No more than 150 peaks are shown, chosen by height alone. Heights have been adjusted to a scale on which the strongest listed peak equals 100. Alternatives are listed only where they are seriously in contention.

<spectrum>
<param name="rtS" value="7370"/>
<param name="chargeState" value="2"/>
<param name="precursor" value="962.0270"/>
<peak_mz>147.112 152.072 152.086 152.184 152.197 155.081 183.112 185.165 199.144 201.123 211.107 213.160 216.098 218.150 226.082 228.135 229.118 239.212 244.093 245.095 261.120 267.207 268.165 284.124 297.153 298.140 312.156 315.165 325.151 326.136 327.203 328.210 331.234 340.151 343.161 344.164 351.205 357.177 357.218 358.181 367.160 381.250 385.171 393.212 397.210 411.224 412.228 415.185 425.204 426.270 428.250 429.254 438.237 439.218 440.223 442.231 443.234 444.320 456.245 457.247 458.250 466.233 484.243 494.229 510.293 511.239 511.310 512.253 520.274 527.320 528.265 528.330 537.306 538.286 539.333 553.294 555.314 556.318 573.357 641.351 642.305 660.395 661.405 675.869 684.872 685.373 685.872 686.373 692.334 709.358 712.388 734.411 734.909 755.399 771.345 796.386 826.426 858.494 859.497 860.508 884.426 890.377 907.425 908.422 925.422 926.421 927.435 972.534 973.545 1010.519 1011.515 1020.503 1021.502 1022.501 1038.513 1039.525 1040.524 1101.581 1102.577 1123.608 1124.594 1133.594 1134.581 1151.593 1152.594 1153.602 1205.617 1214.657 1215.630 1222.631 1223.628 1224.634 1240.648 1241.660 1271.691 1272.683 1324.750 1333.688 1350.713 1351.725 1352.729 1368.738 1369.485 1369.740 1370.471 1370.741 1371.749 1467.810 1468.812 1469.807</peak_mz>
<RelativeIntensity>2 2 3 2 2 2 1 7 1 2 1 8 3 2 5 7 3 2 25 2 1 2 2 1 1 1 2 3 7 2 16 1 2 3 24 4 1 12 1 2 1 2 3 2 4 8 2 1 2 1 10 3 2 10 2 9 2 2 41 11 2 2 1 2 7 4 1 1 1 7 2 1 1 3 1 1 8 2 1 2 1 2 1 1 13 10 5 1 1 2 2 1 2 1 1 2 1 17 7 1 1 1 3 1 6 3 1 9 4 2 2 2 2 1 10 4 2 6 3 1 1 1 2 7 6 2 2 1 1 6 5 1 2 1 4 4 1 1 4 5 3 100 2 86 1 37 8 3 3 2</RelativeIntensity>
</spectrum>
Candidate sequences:
* VLNEVPGLENPTSELLAK: very high, 99%
Modified residues: none; Elemental formula: C85H143N21O29; Calculated mass: 1922.0361 Da; Precursor mass error: +1.8 ppm; Backbone bonds with an ion: 15 of 17; Protein match: 6-carboxy-5,6,7,8-tetrahydropterin synthase (B9G79_09770, A0A1Z3N8P1); Residues: 72-89; Taxon: Bdellovibrio bacteriovorus; Order taken from the database: V1-L2, P11-T12
Marked peaks:
y13: 1368.738
y13 isotope: 1369.740
b4: 456.245
y13 2nd isotope: 1370.741
int. NE: 244.093
int. NEV: 343.161
y8: 858.494
b3: 327.203
y13++: 684.872
int. LNE: 357.177
b4 isotope: 457.247
y13++ isotope: 685.373
a4: 428.250
b4-NH3: 439.218
y9: 972.534
b5: 555.314
b2: 213.160
y13 3rd isotope: 1371.749
y8 isotope: 859.497
a5: 527.320
a2: 185.165
int. NEV-H2O: 325.151
int. LN: 228.135
y10: 1101.581
y13++ 2nd isotope: 685.872
int. NE-H2O: 226.082
y12: 1271.691
int. NEV isotope: 344.164
y9 isotope: 973.545
int. PGLE: 397.210
y12 isotope: 1272.683
int. NE-CO: 216.098
y14: 1467.810
y14 isotope: 1468.812
b5-NH3: 538.286
y10 isotope: 1102.577
a4 isotope: 429.254
int. EV: 229.118
int. PGL: 268.165
int. LNE isotope: 358.181
b5 isotope: 556.318
y6: 660.395
y2: 218.150
int. PTSELL: 641.351
int. NE isotope: 245.095
b4-NH3 isotope: 440.223
y3: 331.234
int. PG: 155.081
y4: 444.320
y2-NH3: 201.123
b4-H2O: 438.237
y1: 147.112
int. PTSEL: 528.265
b4 2nd isotope: 458.250
y14 2nd isotope: 1469.807
y8 2nd isotope: 860.508
int. EV-H2O: 211.107
y14++: 734.411
y11: 1214.657
int. PTSE: 415.185
b5-H2O: 537.306
y5: 573.357
y13-H2O++: 675.869
y13++ 3rd isotope: 686.373

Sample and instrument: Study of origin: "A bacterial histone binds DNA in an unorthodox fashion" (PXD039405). Protease used: trypsin. For these spectra the fragmentation method was HCD.